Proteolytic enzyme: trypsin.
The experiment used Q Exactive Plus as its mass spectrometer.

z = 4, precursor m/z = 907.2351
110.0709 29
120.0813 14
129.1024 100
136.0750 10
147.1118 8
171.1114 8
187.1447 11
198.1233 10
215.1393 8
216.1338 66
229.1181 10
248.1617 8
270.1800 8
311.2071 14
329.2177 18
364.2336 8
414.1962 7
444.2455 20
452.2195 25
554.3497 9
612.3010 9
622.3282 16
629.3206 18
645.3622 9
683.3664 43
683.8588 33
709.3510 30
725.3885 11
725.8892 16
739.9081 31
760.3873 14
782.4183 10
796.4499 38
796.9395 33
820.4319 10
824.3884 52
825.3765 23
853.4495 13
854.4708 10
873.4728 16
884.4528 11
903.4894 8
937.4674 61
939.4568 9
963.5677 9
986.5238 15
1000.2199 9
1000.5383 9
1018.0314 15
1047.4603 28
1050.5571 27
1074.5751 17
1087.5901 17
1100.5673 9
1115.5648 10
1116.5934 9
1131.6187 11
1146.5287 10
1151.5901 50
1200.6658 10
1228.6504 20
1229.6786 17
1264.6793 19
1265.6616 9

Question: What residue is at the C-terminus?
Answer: K (lysine).

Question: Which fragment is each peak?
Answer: y1 +K = 147.11; y2 +T = 248.16; y4 +GM[+15.9949] = 452.22; y6 +GI = 622.33; y7 +S = 709.35; y8 +D = 824.39; y9 +I = 937.47; y10 +I = 1050.56; y11 +T = 1151.59; y12 +L = 1264.68; y19^2 = 1018.03; y20^2 +I = 1074.58; y31^4 = 853.45; b2 +SK = 216.13; b3 +L = 329.22; b4 +D = 444.25; b6 +GQ = 629.32; b10 = 1115.56; b11 +I = 1228.65; b12^2 +H = 683.37; b13^2 +I = 739.91; b14^2 +I = 796.45; y1-H2O = 129.10; y7-CH4SO = 645.36; y8-CH4SO = 760.39; y9-CH4SO = 873.47; b2-H2O = 198.12; b3-H2O = 311.21; b6-NH3 = 612.30; a11 = 1200.67; int GI = 171.11; int TL-CO = 187.14; int TL = 215.14; int LD = 229.12; int IHI = 364.23; int LDGQ = 414.20; H immonium = 110.07; F immonium = 120.08

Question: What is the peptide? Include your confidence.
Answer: SKLDGQPELFIHIIPDKTNNTLTIIDSGIGM[+15.9949]TK (prob. 0.99)